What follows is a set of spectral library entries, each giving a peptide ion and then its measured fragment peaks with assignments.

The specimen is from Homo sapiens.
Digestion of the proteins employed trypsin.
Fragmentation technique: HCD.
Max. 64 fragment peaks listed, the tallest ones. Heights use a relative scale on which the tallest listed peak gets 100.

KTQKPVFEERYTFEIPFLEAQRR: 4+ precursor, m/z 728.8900
2813.201 <4>
1173.590 <4>
1169.572 <4>
1115.597 <8>
1037.582 <15>
1036.557 <28>
993.050 <19>
949.494 <4>
935.526 <4>
932.480 <10>
932.156 <4>
930.473 <4>
929.154 <37>
928.829 <15> y(22) 3+
923.153 <14>
895.474 <33> y(21) 3+ M+1
895.144 <11> y(21) 3+
892.992 <4>
890.467 <4>
889.786 <5>
860.472 <8>
852.453 <20> y(20) 3+
842.486 <17>
835.434 <4> y(13) 2+
810.088 <100> y(19) 3+ M+1
809.755 <49> y(19) 3+
785.943 <8>
777.389 <4> y(18) 3+
770.474 <20>
744.414 <18>
724.883 <44> p-NH3 4+ M+1
724.639 <35> p-NH3 4+
724.389 <16> p-H2O 4+
697.369 <5>
697.115 <18>
692.619 <4>
652.677 <19> y(15) 3+ M+1
652.340 <9> y(15) 3+
637.327 <5>
587.292 <8>
565.327 <8> y(9) 2+
509.287 <5> y(8) 2+ M+1
508.783 <4> y(8) 2+
487.254 <17> int(FEIP)
486.302 <8> b(4)
328.186 <5>
277.118 <10>
275.171 <10>
268.166 <10>
265.662 <5> y(4) 2+
258.145 <9>
257.159 <4>
249.123 <4>
230.114 <5>
201.123 <11>
187.107 <8>
185.165 <4>
175.119 <10> y(1)
173.129 <12>
159.113 <4>
147.113 <10>
136.076 <11> imm Y
129.102 <43>
120.081 <10> imm F
Confidence: 0.99

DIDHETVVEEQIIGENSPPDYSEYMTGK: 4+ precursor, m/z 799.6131
1522.740 <6> b(13) M+1
1521.738 <5> b(13)
1409.646 <12>
1408.662 <13> b(12)
1374.581 <7> y(12)
1295.577 <29> b(11)
1287.556 <43> y(11)
1200.613 <3>
1190.504 <45> y(10)
1169.515 <3>
1167.516 <14> b(10)
1093.454 <7> y(9)
1087.579 <9>
1051.027 <14>
1038.471 <30> b(9)
1037.080 <3>
1015.508 <58>
983.525 <9>
980.536 <12>
978.427 <10> y(8)
966.986 <4>
955.443 <9>
909.431 <41> b(8)
894.393 <8> y(16) 2+
885.883 <7> y(16)-NH3 2+
880.466 <7>
845.918 <5>
842.376 <3>
841.401 <12>
830.934 <6>
815.359 <14> y(7)
810.363 <33> b(7)
792.348 <11> b(7)-H2O
782.363 <5> a(7)
728.325 <7> y(6)
711.294 <8> b(6)
704.834 <11> b(12) 2+
677.343 <12>
648.294 <10> b(11) 2+
644.281 <100> y(11) 2+
599.288 <11> y(5)
595.754 <5> y(10) 2+
584.267 <12> b(10) 2+
519.741 <8> b(9) 2+
501.230 <8>
486.218 <3> int(VEEQ)
483.219 <5>
455.220 <5> b(8) 2+
436.223 <6> y(4)
414.199 <3> int(IGEN)
388.148 <14> int(GENS)
387.151 <7> int(EEQ)
372.151 <6>
370.137 <6>
369.140 <3> int(EEQ-H2O)
310.139 <5> int(PPD)
305.182 <9> y(3)
301.113 <20> int(GEN)
259.092 <6> int(EE)
258.108 <10> int(EQ)
241.081 <5> int(EE-H2O)
240.098 <9> int(EQ-H2O)
229.119 <5> b(2)
228.135 <3>
Confidence: 0.99

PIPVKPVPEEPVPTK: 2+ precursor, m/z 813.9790
1416.815 <12> y(13)
1319.766 <3> y(12)
1282.741 <4> b(12)
1220.698 <12> y(11)
1092.598 <83> y(10)
1087.629 <4>
1074.583 <4> y(10)-H2O
1072.609 <16>
1044.607 <3>
995.550 <4> y(9)
896.478 <52> y(8)
876.489 <17>
755.471 <13>
748.391 <15>
731.487 <3> b(7)
708.912 <12> y(13) 2+
680.364 <4>
670.379 <4> y(6)
652.370 <3> y(6)-H2O
610.852 <15> y(11) 2+
552.269 <27> int(PVPEE)
541.336 <23> y(5)
524.272 <4>
521.346 <13> int(PVKPV)
487.271 <4>
482.239 <4>
478.266 <4>
457.327 <6>
455.215 <12> int(VPEE)
453.198 <6> int(PEEP)
452.289 <3>
441.163 <3>
407.266 <4> b(4)
359.242 <6>
356.147 <16> int(PEE)
345.215 <80> y(3)
327.205 <7> y(3)-H2O
326.172 <3> int(VPE)
325.225 <54> int(PVK)
312.121 <4>
308.198 <8> b(3)
308.162 <3> int(VPE-H2O)
294.183 <4> int(PVP)
259.094 <3> int(EE)
248.162 <11> y(2)
243.135 <7>
241.083 <6> int(EE-H2O)
230.151 <3> y(2)-H2O
228.172 <10> int(VK)
228.134 <3>
227.104 <4> int(PE)
215.140 <4>
213.099 <8>
211.145 <26> b(2)
199.109 <5> int(PT)
197.129 <49> int(PV)
183.150 <49> a(2)
175.120 <13>
171.113 <4> int(PT-CO)
169.134 <44> int(PV-CO)
147.113 <15> y(1)
130.087 <3> y(1)-NH3
129.103 <100> y(1)-H2O
102.056 <3> imm E
Confidence: 0.99